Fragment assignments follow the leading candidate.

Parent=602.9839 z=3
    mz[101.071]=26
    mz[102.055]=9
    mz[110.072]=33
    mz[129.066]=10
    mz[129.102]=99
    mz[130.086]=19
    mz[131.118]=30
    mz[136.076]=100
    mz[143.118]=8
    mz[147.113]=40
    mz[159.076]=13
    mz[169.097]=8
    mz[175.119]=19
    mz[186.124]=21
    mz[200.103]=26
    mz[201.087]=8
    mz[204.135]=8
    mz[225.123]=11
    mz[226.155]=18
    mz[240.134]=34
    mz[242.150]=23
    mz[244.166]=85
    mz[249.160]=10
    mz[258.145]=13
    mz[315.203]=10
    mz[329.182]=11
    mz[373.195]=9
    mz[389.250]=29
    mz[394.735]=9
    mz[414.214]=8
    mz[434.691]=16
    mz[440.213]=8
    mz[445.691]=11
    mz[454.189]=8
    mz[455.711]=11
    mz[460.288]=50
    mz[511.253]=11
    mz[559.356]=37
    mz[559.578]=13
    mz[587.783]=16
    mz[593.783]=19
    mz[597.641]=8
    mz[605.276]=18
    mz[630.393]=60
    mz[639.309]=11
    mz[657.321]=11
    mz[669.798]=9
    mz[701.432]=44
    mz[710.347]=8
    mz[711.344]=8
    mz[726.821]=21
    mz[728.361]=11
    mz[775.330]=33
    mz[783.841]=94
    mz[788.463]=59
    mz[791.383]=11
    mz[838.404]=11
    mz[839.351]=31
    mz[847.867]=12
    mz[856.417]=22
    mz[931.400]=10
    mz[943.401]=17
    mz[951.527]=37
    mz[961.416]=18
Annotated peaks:
| m/z | ion |
|---|---|
| 147.11 | y1 |
| 204.14 | y2 |
| 389.25 | y3 |
| 460.29 | y4 |
| 559.36 | y5 |
| 630.39 | y6 |
| 701.43 | y7 |
| 788.46 | y8 |
| 394.74 | y8^2 |
| 951.53 | y9 |
| 258.15 | b2 |
| 329.18 | b3 |
| 657.32 | b6 |
| 728.36 | b7 |
| 856.42 | b8 |
| 129.10 | y1-H2O |
| 130.09 | y1-NH3 |
| 186.12 | y2-H2O |
| 240.13 | b2-H2O |
| 440.21 | b4-H2O |
| 511.25 | b5-H2O |
| 639.31 | b6-H2O |
| 710.35 | b7-H2O |
| 838.40 | b8-H2O |
| 102.06 | a1 |
| 159.08 | int. SA |
| 200.10 | int. AQ |
| 201.09 | int. AE |
| 242.15 | int. AAV |
| 101.07 | imm Q |
| 136.08 | imm Y |
Peptide: EKAEAQAQYSAAVAK(cam)GK
Probability correct: 0.90
Chemical formula: C77H127N23O27
Calculated mass: 1805.9272 Da
Mass error: +1.5 ppm
Backbone bonds with an ion: 13 of 16
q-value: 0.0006
From protein: Inter-alpha-trypsin inhibitor heavy chain H4 (ITIH4, Q14624)
Neutral mass: 1805.930 Da

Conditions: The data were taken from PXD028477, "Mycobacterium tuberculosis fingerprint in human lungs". Species listed for the study: Homo sapiens and Mycobacterium tuberculosis H37Rv. Conditions of this sample: material: exhaled breath condensate; extract: total protein, trypsin digest. Digest: trypsin. Spectra were acquired on Q Exactive HF-X.